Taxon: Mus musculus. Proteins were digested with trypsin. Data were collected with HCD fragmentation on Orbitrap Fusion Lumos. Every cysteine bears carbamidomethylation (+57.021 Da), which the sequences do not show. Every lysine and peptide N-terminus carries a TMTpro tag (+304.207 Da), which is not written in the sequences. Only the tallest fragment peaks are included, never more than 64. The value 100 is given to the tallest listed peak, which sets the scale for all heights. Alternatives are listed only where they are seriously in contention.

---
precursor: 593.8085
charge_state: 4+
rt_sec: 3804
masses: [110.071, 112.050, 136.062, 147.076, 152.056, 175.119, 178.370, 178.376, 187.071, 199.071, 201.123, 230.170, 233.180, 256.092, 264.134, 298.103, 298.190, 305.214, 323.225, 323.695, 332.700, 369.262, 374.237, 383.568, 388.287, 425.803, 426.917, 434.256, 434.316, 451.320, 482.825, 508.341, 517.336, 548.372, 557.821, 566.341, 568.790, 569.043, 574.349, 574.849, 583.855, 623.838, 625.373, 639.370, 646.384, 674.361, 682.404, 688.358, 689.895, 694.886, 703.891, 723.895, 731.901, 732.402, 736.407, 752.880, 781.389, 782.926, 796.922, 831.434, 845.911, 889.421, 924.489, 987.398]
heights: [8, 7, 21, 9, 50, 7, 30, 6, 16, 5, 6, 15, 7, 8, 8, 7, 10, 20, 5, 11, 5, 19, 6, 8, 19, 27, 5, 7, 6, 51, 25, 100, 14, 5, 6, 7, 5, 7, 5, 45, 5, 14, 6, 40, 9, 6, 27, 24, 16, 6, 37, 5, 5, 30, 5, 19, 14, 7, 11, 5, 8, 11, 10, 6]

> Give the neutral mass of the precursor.
Evaluating 4 × (m/z − 1.00728) gives 2371.205 Da.

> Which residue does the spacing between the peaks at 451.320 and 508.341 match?
The gap equals 57.021 and corresponds to glycine (G), which has a residue mass of 57.021.

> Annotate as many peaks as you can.
y1 +K = 451.32, y2 +G = 508.34, y3++ +S = 298.19, y4 +S = 682.40, b1++ +K = 369.26, b2++ +L = 425.80, b3++ +N = 482.83, b5++ +S[Phospho]D = 623.84, b6++ +E = 688.36, b7++ +E = 752.88, b8++ +G = 781.39, b9++ +E = 845.91, b10++ +S = 889.42, y4-H2O++ = 332.70, b4-H3PO4++ = 517.34, b5-H3PO4++ = 574.85, b6-H3PO4++ = 639.37, b7-H3PO4++ = 703.89, b8-H3PO4++ = 732.40, b9-H3PO4++ = 796.92, EG internal = 187.07, intact tag = 305.21

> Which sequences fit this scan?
{"KLNS[Phospho]DEEGESSGK": 0.99}

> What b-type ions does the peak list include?
b1, b2, b3, b5, b6, b7, b8, b9 and b10.